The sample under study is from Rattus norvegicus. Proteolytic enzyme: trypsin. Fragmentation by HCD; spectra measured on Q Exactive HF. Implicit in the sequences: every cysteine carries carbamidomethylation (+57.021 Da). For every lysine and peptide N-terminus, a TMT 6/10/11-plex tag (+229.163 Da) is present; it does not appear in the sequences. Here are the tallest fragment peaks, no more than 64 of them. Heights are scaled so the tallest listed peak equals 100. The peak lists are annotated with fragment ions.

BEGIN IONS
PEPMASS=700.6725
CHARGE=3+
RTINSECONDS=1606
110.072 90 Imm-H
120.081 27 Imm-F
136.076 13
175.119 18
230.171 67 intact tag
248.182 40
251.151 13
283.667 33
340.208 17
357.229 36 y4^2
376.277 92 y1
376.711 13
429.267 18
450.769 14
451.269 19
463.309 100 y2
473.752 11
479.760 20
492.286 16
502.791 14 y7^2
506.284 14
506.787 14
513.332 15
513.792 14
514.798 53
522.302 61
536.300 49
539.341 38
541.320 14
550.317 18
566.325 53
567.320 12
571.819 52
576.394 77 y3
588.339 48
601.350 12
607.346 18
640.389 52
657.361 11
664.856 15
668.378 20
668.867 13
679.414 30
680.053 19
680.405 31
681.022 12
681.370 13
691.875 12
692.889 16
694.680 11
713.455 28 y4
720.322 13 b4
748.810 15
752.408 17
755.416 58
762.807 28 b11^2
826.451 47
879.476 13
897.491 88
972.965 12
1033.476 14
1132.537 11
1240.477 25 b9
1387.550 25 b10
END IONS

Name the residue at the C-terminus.
That is lysine (K).

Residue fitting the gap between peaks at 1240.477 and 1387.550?
The two peaks differ by 147.073; this matches phenylalanine (F), residue mass 147.068.

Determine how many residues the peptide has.
Peptide length = 14 residues.

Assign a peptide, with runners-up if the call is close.
SCNECSEGSFHLSK - 99%

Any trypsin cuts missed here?
There are none.

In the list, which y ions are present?
y1, y2, y3, y4 and y7.

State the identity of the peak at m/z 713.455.
The peak at m/z 713.455 belongs to y4, i.e. the last 4 residues (HLSK), charge 1+.